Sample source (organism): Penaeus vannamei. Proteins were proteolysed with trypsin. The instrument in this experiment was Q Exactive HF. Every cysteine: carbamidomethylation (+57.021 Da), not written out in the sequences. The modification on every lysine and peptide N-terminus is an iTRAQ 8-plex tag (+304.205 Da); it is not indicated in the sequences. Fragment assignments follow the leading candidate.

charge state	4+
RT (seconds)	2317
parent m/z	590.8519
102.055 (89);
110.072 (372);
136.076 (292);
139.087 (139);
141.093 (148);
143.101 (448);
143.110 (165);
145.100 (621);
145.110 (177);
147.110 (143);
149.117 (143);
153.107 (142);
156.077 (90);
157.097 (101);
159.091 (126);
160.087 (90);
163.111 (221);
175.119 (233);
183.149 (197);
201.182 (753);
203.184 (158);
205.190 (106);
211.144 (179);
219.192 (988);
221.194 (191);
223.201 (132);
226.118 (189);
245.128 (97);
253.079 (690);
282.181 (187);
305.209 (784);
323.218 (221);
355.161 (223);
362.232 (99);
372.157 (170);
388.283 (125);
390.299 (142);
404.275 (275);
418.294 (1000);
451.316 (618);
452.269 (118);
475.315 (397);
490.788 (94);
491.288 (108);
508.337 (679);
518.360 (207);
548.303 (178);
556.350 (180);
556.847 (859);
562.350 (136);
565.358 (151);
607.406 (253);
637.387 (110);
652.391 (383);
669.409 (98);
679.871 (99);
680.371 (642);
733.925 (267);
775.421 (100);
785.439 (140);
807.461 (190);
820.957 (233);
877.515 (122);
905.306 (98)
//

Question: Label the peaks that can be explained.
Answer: [(102.055, "imm E"), (136.076, "imm Y"), (362.232, "b1"), (451.316, "y1"), (508.337, "y2"), (548.303, "b3"), (607.406, "y3"), (680.371, "b7(2+)"), (785.439, "b9(2+)"), (820.957, "b10(2+)"), (877.515, "b11(2+)")]

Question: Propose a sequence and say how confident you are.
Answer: GADYSEKPLAIVGK (prob. 0.99)

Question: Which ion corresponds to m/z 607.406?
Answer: The peak at m/z 607.406 is y3: the last 3 residues (VGK), charge 1+.

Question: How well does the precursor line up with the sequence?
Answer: The expected m/z is 590.8543, making the error -4.0 ppm.

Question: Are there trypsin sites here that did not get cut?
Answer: None were missed.

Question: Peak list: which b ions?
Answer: b1, b3, b7, b9, b10 and b11.